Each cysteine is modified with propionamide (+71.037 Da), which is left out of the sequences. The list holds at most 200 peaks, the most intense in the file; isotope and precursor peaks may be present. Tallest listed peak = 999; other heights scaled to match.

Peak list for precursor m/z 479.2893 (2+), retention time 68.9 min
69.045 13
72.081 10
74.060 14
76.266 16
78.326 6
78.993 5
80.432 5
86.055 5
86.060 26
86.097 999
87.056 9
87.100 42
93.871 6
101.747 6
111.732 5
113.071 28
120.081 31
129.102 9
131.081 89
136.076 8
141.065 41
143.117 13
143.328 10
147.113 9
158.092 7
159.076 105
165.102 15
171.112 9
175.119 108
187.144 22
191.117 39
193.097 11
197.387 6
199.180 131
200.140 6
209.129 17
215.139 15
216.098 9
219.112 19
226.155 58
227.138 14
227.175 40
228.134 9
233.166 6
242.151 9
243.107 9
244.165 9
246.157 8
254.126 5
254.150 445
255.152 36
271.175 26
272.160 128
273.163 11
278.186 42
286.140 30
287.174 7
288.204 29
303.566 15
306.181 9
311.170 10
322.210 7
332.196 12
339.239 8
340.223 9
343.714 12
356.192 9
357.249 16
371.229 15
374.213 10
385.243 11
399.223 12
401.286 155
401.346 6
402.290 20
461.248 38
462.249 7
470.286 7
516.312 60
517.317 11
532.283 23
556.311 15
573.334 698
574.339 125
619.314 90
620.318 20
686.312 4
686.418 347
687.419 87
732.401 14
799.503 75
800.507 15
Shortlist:
1. GTLLGDILR (0.99)
Formula: C42H76N12O13
Monoisotopic mass: 956.5655 Da
Source protein: Protein arginine methyltransferase NDUFAF7, mitochondrial (NDUFAF7, Q2KHV5)
Protein positions: 128-136
Measured neutral mass: 956.564 Da
Order not fixed by the main ion series: G1-T2
Explained peaks: 175.119: y1; 288.204: y2; 401.286: y3; 516.312: y4; 573.334: y5; 287.174: y5^2; 686.418: y6; 343.714: y6^2; 799.503: y7; 159.076: b2; 272.160: b3; 385.243: b4; 158.092: y1-17; 271.175: y2-17; 556.311: y5-17; 141.065: b2-18; 254.150: b3-18; 131.081: a2; 244.165: a3; 357.249: a4; 470.286: precursor-18^2; 143.117: LG-28 internal; 171.112: LG internal; 187.144: TL-28 internal; 199.180: LL-28 internal; 215.139: TL internal; 227.175: LL internal; 286.140: LGD internal; 399.223: LLGD internal; 74.060: imm. T; 86.097: imm. L/I; 87.100: imm. L/I 13C; 255.152: b3-18 13C; 273.163: b3 13C; 402.290: y3 13C; 517.317: y4 13C; 574.339: y5 13C; 687.419: y6 13C; 800.507: y7 13C

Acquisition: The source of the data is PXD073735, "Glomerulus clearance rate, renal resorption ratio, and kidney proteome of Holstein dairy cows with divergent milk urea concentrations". Sample: Bos taurus. The study asks why Holstein dairy cows with high milk urea concentrations have lower renal clearance of urea, uric acid and creatinine. It compares renal clearance and the kidney cortex and medulla proteome of 9 high-milk-urea cows with 9 low-milk-urea cows kept on the same diet. Recorded for this sample: strain: German Holstein; material: kidney cortex and medulla; medium: total mixed ration, 15% crude protein. Digestion protease: trypsin. MS/MS acquired on Q Exactive HF.